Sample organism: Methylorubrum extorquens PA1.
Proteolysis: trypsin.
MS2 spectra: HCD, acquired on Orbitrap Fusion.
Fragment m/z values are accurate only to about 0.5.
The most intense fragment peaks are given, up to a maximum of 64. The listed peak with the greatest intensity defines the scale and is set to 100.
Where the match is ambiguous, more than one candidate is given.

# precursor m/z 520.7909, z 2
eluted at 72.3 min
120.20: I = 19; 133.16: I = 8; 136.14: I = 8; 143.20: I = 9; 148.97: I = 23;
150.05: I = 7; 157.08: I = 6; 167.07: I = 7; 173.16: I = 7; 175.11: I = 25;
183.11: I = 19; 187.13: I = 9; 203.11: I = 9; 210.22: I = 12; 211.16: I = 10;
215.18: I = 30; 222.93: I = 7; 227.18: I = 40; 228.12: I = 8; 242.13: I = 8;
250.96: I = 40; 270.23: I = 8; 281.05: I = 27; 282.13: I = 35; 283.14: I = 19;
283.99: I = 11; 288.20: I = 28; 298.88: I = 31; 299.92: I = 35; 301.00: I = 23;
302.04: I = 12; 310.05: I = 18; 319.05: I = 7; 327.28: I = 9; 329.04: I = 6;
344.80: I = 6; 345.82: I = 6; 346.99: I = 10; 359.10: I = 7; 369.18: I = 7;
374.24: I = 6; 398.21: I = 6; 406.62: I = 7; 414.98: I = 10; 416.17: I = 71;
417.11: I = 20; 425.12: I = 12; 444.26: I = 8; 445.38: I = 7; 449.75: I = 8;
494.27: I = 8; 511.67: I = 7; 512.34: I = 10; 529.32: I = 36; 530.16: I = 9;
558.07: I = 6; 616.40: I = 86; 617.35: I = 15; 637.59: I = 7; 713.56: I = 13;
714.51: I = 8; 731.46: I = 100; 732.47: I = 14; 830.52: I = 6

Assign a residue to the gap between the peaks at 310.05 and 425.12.
Observed 115.07, residue mass 115.03, matched to aspartate (D).

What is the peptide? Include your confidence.
[Gln->pyro-Glu]-QVVDSLQLR
P(correct): 99%

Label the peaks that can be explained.
175.11: y1 | 288.20: y2 | 416.17: y3 | 529.32: y4 | 616.40: y5 | 731.46: y6 | 830.52: y7 | 310.05: b3 | 425.12: b4 | 157.08: y1-H2O | 270.23: y2-H2O | 398.21: y3-H2O | 494.27: b5-H2O | 183.11: a2 | 282.13: a3 | 417.11: y3 13C | 530.16: y4 13C | 617.35: y5 13C | 732.47: y6 13C

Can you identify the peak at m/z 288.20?
At m/z 288.20 the ion is y2, which denotes the last 2 residues (LR), charge 1+.

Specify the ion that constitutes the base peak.
Peak at m/z 731.46, assigned y6: the last 6 residues (DSLQLR), charge 1+.

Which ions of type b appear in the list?
b3 and b4.